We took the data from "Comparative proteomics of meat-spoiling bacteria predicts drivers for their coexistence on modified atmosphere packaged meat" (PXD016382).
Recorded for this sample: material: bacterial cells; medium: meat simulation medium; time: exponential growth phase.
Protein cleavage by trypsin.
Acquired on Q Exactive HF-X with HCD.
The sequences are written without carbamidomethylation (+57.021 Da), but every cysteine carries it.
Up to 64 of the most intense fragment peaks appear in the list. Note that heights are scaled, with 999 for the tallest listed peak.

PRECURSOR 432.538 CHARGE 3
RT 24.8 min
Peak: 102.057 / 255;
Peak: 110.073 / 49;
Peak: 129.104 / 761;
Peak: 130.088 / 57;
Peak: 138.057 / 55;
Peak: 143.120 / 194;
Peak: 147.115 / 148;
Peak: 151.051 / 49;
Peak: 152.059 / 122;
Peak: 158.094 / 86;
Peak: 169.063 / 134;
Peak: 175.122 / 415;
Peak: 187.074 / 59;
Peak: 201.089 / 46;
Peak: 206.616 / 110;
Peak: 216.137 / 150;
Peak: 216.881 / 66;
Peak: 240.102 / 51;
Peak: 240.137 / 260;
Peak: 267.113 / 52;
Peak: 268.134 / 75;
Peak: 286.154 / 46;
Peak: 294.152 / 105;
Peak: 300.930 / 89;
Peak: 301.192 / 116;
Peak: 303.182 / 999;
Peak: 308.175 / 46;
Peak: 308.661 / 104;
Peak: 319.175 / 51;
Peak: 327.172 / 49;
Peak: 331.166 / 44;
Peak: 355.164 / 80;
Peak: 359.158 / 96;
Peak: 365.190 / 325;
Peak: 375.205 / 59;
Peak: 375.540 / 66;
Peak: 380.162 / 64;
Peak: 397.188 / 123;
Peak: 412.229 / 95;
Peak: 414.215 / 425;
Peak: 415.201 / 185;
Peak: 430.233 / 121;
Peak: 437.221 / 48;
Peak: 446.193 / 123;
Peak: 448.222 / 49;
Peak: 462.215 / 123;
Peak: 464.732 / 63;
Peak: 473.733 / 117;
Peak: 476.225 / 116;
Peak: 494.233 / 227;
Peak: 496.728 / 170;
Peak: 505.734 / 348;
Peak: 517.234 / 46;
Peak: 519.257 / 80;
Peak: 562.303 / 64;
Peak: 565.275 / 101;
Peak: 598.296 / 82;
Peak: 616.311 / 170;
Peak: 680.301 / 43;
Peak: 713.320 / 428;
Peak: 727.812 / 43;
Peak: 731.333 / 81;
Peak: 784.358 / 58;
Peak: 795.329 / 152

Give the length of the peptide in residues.
A total of 12 residues.

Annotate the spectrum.
102.057 is a(1), 129.104 is y(1)-H2O, 130.088 is y(1)-NH3, 147.115 is y(1), 169.063 is b(2)-H2O, 187.074 is b(2), 268.134 is b(3)-H2O, 294.152 is y(2), 301.192 is y(3)-CH4SO, 331.166 is internal-SKD, 355.164 is b(4)-H2O, 359.158 is internal-KDD, 365.190 is y(3), 430.233 is y(4)-CH4SO, 446.193 is internal-SKDD, 462.215 is y(8)(2+), 473.733 is y(9)-CH4SO(2+), 476.225 is y(4)-H2O, 494.233 is y(4), 496.728 is y(9)-H2O(2+), 505.734 is y(9)(2+), 565.275 is y(5), 598.296 is b(6)-H2O, 616.311 is b(6), 680.301 is y(6), 713.320 is b(7)-H2O, 731.333 is b(7), 784.358 is b(8)-H2O, 795.329 is y(7)

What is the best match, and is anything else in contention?
EGVSKDDAEAM[+15.9949]K - 0.99

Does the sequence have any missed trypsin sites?
Total missed: 1 (after K5).

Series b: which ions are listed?
b2, b6 and b7.

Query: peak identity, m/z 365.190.
Peak at m/z 365.190, assigned y(3): the last 3 residues (AMK), charge 1+.

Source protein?
Large ribosomal subunit protein bL12 (rplL, A0A2R7ZU75, Carnobacterium divergens), residues 97 to 108.